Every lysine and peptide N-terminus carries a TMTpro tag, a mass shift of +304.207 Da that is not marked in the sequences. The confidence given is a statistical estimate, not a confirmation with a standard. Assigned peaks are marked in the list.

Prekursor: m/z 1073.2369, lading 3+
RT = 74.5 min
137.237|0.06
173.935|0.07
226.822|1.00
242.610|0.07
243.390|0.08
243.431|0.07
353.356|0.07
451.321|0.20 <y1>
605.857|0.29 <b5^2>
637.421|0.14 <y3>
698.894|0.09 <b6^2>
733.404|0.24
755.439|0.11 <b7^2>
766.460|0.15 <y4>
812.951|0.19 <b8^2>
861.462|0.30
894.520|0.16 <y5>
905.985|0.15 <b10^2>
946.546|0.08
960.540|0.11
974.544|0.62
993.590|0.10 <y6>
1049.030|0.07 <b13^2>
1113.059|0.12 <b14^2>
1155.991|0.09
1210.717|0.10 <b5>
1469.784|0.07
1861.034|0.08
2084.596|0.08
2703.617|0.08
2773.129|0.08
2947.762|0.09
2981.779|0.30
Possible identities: {"MKNIDWLDGEGNDQVQESVK": "almost certain"}
Mods: only the fixed ones | Elemental formula: C121[13C]21H228N30[15N]6O45S | Monoisotopic mass: 3216.6907 Da | Mass error: -0.6 ppm | Intensity explained: 34% | Bond coverage: 11 of 19 | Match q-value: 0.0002 | Residues whose order the peaks leave open: M1-D5, G9-E10, G11-D13, S18-V19

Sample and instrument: Protease used: trypsin. The experiment used Orbitrap Fusion Lumos as its mass spectrometer.